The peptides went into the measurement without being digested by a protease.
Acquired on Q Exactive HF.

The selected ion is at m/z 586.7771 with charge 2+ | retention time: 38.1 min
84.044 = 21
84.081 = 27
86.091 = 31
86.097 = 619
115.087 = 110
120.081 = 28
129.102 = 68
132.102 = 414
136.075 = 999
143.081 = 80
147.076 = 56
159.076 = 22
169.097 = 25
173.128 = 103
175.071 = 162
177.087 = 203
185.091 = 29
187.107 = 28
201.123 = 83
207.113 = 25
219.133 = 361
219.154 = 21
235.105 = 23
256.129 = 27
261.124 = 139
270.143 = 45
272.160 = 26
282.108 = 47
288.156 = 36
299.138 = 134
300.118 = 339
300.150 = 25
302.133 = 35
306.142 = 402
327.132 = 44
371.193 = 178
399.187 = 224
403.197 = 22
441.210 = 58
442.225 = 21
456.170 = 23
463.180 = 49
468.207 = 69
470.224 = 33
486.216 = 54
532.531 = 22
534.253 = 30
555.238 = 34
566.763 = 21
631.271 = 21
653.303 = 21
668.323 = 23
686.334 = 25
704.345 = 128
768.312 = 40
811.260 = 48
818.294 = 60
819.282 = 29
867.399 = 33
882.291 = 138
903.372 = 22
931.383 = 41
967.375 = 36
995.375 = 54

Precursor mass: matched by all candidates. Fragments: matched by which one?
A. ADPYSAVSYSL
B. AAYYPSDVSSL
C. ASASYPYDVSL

B, namely AAYYPSDVSSL.

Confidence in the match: 0.99
Assigned peaks:
y1: 132.102
y2: 219.133
y7: 704.345
b2: 143.081
b3: 306.142
b6: 653.303
b7: 768.312
b8: 867.399
y2-H2O: 201.123
y3-H2O: 288.156
y7-H2O: 686.334
a2: 115.087
internal-SS-CO: 147.076
internal-VS-H2O: 169.097
internal-SS: 175.071
internal-PS: 185.091
internal-VS: 187.107
internal-AY-CO: 207.113
internal-AY: 235.105
internal-YP: 261.124
internal-PSD-H2O: 282.108
internal-YY-CO: 299.138
internal-PSD: 300.118
internal-SDV: 302.133
internal-YY: 327.132
internal-PSDV: 399.187
internal-YPSD: 463.180
internal-PSDVS: 486.216
Imm-L/I: 86.097
Imm-Y: 136.075